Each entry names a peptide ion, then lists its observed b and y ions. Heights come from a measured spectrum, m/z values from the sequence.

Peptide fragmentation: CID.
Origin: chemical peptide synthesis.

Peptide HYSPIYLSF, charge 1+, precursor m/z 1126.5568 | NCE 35
388.162  50 b3
485.214  40 b4
529.266  70 y4
598.298  160 b5
642.350  30 y5
739.403  490 y6
761.362  380 b6
826.435  330 y7
874.446  1000 b7
961.478  650 b8
989.498  60 y8

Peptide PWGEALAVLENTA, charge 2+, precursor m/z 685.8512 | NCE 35
305.146  25 y3
434.188  37 y4
470.203  25 b4
541.241  37 b5
547.272  753 y5
646.341  111 y6
654.325  148 b6
717.378  86 y7
725.362  111 b7
824.430  1000 b8
830.462  37 y8
901.499  37 y9
937.514  99 b9
1066.557  49 b10
1180.600  12 b11

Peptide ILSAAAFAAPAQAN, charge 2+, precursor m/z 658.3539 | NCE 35
204.098  10 y2
456.282  30 b5
500.246  1000 y5
527.319  230 b6
571.283  530 y6
642.321  330 y7
674.387  140 b7
745.424  380 b8
789.389  360 y8
816.461  710 b9
860.426  50 y9
931.463  20 y10
984.551  20 b11
1002.500  20 y11
1112.610  90 b12
1183.647  90 b13

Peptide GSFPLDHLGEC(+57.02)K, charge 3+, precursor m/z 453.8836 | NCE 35
145.061  10 b2
292.129  20 b3
486.234  20 y8++
534.761  1000 y9++
608.295  380 y10++

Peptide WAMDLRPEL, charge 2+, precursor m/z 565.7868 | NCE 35
257.653  11 y4++
258.124  411 b2
358.197  344 y3
371.708  11 y6++
389.164  100 b3
435.718  22 b7++
437.229  56 y7++
500.239  478 b8++
504.191  144 b4
514.298  333 y4
617.275  78 b5
627.382  300 y5
742.409  378 y6
773.376  300 b6
870.429  22 b7
873.450  1000 y7
944.487  133 y8
999.472  56 b8

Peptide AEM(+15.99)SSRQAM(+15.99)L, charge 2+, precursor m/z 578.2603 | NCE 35
201.087  10 b2
279.137  120 y2
348.122  30 b3
350.174  40 y3
403.677  10 b7++
439.195  50 b8++
478.233  220 y4
512.713  1000 b9++
522.186  40 b5
542.742  20 y9++
634.334  50 y5
678.288  90 b6
721.366  50 y6
806.346  80 b7
808.398  110 y7
877.383  240 b8
955.434  40 y8

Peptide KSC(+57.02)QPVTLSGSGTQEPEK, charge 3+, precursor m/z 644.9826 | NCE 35
216.134  10 b2
252.615  10 b4++
276.155  30 y2
301.142  90 b5++
350.676  70 b6++
373.208  550 y3
376.165  50 b3
394.693  20 y7++
401.200  140 b7++
438.209  120 y8++
457.742  650 b8++
466.720  70 y9++
501.258  820 b9++
502.251  890 y4
504.223  150 b4
510.236  120 y10++
529.769  430 b10++
566.778  110 y11++
573.285  640 b11++
601.795  410 b12++
617.302  140 y12++
630.309  370 y5
652.319  20 b13++
700.345  260 b6
715.362  110 y14++
716.348  520 b14++
731.357  400 y6
780.870  1000 b15++
788.378  700 y7
801.392  260 b7
829.396  50 b16++
859.407  60 y16++
875.411  340 y8
893.917  360 b17++
902.923  20 y17++
914.476  720 b8
932.432  310 y9
1001.508  620 b9
1019.464  130 y10
1058.530  130 b10
1132.548  10 y11
1145.562  20 b11
1202.583  20 b12

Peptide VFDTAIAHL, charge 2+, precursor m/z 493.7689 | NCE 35
227.145  20 y4++
247.144  310 b2
262.663  80 y5++
269.161  60 y2
313.187  30 y6++
340.198  170 y3
362.171  200 b3
428.222  160 b8++
444.235  100 y8++
453.282  260 y4
463.219  160 b4
524.319  140 y5
534.256  230 b5
625.367  200 y6
647.340  110 b6
718.377  30 b7
740.394  1000 y7
855.436  30 b8
887.462  80 y8

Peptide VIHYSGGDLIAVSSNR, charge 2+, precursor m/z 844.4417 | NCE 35
350.219  160 b3
376.194  20 y3
463.226  200 y4
513.282  80 b4
562.294  80 y5
600.314  70 b5
633.331  250 y6
657.336  30 b6
714.357  30 b7
738.365  1000 y14++
746.416  90 y7
794.908  50 y15++
829.384  80 b8
859.500  120 y8
942.468  90 b9
974.527  40 y9
1031.548  80 y10
1055.552  210 b10
1088.569  260 y11
1126.589  100 b11
1175.601  510 y12
1225.658  220 b12
1312.690  20 b13
1338.665  350 y13
1475.724  30 y14